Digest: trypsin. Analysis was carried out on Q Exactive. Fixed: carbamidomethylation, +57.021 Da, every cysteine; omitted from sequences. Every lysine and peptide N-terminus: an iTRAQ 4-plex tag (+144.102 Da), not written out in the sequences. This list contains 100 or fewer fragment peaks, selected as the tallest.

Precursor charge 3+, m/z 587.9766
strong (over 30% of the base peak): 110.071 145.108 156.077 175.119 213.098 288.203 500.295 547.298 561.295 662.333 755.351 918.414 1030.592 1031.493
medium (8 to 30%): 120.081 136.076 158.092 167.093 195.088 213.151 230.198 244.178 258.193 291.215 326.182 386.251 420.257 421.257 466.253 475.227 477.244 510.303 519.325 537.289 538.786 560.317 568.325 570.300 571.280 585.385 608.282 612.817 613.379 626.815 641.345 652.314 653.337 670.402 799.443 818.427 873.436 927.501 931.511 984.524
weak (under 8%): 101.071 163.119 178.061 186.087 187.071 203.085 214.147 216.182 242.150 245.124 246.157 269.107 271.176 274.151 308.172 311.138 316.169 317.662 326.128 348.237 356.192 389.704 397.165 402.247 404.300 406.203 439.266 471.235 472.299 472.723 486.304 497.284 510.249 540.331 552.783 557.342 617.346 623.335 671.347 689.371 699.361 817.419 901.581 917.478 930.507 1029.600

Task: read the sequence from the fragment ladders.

Precursor m/z 587.9766, charge 3+, neutral mass 1760.908 Da.

Beginning at water plus a proton (19.018), read the y ions from the C-terminus:
y1 156.077: +137.059 = H
y2 213.098: +57.021 = G
y3 326.182: +113.084 = L/I
y4 439.266: +113.084 = L/I
y5 510.303: +71.037 = A
y6 641.345: +131.042 = M
From the final y ion to the whole peptide (MH+): 1120.57 = residues left unassigned

b ladder as read from the N-terminus, with a proton (1.007) as the base:
b1 258.193: +257.186 = L/I with the terminal +144.10
b2 386.251: +128.058 = Q
b3 500.295: +114.044 = N
b4 613.379: +113.084 = L/I
b5 670.402: +57.023 = G
b6 799.443: +129.041 = E
b7 927.501: +128.058 = Q
b8 984.524: +57.023 = G

Joining the ladders at b 984.524 and y 641.345: 137.05 = H

The peptide that matches is IQNIGEQGHMALLGH, with a calculated mass of 1760.911 Da. The steps do not tell L from I, so the letters chosen there are not shown by the ladders.

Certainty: confident
Fragment ions: 156.08 y1; 213.10 y2; 326.18 y3; 439.27 y4; 510.30 y5; 641.35 y6; 389.70 y7++; 258.19 b1; 386.25 b2; 500.30 b3; 613.38 b4; 670.40 b5; 799.44 b6; 927.50 b7; 984.52 b8; 561.30 b9++; 626.82 b10++; 662.33 b11++; 195.09 y2-H2O; 308.17 y3-H2O; 421.26 y4-H2O; 552.78 b9-NH3++; 230.20 a1; 472.30 a3; 585.39 a4; 316.17 int(MAL); 326.13 int(GHM); 356.19 int(QNI); 397.17 int(GHMA); 101.07 immonium Q; 110.07 immonium H; 145.11 whole tag